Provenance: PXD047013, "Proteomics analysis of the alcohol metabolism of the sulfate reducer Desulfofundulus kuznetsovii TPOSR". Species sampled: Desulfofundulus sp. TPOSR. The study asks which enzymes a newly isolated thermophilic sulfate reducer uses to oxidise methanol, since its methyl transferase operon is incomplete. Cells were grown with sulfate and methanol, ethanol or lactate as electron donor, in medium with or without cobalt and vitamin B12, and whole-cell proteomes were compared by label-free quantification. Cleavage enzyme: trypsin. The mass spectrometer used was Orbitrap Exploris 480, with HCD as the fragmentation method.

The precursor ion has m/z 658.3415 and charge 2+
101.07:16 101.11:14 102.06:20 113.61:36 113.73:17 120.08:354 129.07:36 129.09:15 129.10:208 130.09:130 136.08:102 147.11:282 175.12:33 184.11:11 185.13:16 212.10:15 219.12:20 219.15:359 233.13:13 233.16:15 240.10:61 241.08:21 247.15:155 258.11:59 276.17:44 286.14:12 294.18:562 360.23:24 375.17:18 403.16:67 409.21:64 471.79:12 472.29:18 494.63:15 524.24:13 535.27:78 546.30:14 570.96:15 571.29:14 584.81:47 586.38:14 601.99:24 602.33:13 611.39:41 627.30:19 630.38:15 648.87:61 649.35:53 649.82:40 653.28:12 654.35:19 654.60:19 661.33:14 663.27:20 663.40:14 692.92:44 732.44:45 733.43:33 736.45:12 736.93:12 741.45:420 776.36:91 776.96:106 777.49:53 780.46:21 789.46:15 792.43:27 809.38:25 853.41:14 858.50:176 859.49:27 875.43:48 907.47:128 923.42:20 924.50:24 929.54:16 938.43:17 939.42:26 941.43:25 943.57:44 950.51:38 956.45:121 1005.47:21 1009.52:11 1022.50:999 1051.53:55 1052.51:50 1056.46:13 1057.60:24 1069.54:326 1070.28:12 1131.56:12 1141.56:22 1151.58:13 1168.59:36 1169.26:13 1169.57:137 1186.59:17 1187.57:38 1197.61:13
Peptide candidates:
1) FVLFREDDFK (99%)
Modified residues: none; Monoisotopic mass: 1314.6608 Da; Precursor mass error: +5.8 ppm; Matched intensity: 64%; Protein match: O-acetyl-ADP-ribose deacetylase (GFC01_14830, A0A6N7IUC8); Neutral mass: 1314.668 Da; Residues the ladder does not order: none
Peak identities: 147.11 = y1 +K; 294.18 = y2 +F; 409.21 = y3 +D; 524.24 = y4 +D; 653.28 = y5 +E; 809.38 = y6 +R; 956.45 = y7 +F; 1069.54 = y8 +L; 535.27 = y8++; 584.81 = y9++ +V; 247.15 = b2 +FV; 360.23 = b3 +L; 663.40 = b5 +FR; 792.43 = b6 +E; 907.47 = b7 +D; 1022.50 = b8 +D; 1169.57 = b9 +F; 129.10 = y1-H2O; 130.09 = y1-NH3; 276.17 = y2-H2O; 938.43 = y7-H2O; 939.42 = y7-NH3; 1051.53 = y8-H2O; 1052.51 = y8-NH3; 1151.58 = y9-NH3; 1005.47 = b8-NH3; 219.15 = a2; 649.82 = p-NH3++; 101.11 = K immonium; 102.06 = E immonium; 120.08 = F immonium